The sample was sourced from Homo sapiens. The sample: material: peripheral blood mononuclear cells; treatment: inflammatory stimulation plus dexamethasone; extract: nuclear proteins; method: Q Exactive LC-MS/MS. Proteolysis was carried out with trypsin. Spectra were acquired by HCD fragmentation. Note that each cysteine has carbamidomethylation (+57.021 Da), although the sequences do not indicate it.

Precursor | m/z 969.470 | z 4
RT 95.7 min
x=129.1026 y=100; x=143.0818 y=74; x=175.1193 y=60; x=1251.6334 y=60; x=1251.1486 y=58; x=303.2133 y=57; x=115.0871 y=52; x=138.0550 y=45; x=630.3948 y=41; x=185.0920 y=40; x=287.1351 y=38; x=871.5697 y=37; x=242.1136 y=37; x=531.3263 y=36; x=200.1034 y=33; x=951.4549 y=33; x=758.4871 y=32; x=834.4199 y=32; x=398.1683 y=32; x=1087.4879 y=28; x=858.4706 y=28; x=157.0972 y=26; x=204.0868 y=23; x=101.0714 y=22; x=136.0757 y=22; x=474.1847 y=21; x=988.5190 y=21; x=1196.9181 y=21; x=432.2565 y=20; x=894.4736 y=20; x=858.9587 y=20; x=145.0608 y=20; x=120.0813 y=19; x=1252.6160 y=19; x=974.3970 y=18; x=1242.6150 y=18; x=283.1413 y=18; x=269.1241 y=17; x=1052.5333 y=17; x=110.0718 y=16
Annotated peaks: [(175.1193, "y1"), (303.2133, "y2"), (432.2565, "y3"), (531.3263, "y4"), (630.3948, "y5"), (758.4871, "y6"), (871.5697, "y7"), (858.9587, "y15^2+"), (894.4736, "y16^2+"), (988.5190, "y18^2+"), (1251.6334, "y23^2+"), (1196.9181, "y33^3+"), (143.0818, "b2"), (200.1034, "b3"), (287.1351, "b4"), (1242.6150, "y23-H2O^2+"), (269.1241, "b4-H2O"), (115.0871, "a2"), (145.0608, "int(GS)"), (157.0972, "int(SP-CO)"), (185.0920, "int(SP)"), (242.1136, "int(GSP)"), (283.1413, "int(PGQ)"), (398.1683, "int(PGQD)"), (474.1847, "int(PSSSD)"), (101.0714, "imm Q")]
Proposed peptides: {"AAGSPSSSDQDEKLPGQDESTAGTSEQN(deam)DILKVVEKR": 0.45, "AAGSPSSSDQDEKLPGQDESTAGTSEQ(deam)NDILKVVEKR": 0.25, "AAGSPSSSDQDEKLPGQDESTAGTSEQNDILKVVEKR picked at isotope +1": 0.20}
Organism: Homo sapiens
Observed mass: 3873.851 Da